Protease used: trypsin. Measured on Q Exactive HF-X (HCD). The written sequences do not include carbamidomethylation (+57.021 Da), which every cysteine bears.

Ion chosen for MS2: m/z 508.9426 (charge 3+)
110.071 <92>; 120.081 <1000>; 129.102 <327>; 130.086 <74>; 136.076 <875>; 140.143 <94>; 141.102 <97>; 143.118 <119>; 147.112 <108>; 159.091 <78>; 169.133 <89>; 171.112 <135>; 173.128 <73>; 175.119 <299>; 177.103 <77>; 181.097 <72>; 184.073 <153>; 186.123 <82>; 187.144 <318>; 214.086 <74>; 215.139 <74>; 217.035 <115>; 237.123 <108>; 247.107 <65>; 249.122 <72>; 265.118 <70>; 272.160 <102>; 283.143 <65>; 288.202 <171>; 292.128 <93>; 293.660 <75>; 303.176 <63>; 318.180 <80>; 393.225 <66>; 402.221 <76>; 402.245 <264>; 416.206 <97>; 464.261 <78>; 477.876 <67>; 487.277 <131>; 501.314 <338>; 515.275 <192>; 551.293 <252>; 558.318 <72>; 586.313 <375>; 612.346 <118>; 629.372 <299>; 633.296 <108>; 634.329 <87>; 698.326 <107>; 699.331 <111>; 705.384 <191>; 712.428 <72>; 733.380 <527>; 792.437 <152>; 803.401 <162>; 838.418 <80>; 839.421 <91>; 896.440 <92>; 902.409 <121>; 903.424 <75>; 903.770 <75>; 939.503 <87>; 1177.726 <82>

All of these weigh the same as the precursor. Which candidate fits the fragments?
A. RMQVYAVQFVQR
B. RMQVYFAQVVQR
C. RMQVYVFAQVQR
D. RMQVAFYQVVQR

Choose D, RMQVAFYQVVQR. How many b and y ions match? 5 for A, 8 for B, 5 for C and 13 for D.

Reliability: very high
What each peak is: 120.08 [immonium F], 136.08 [immonium Y], 143.12 [internal VA-CO], 171.11 [internal VA], 175.12 [y1], 292.13 [internal YQ], 293.66 [b5++], 303.18 [y2], 318.18 [internal VAF], 402.25 [y3], 416.21 [b3], 487.28 [a4], 501.31 [y4], 515.28 [b4], 558.32 [a5], 586.31 [b5], 612.35 [y5-NH3], 629.37 [y5], 705.38 [a6], 733.38 [b6], 792.44 [y6], 896.44 [b7], 939.50 [y7]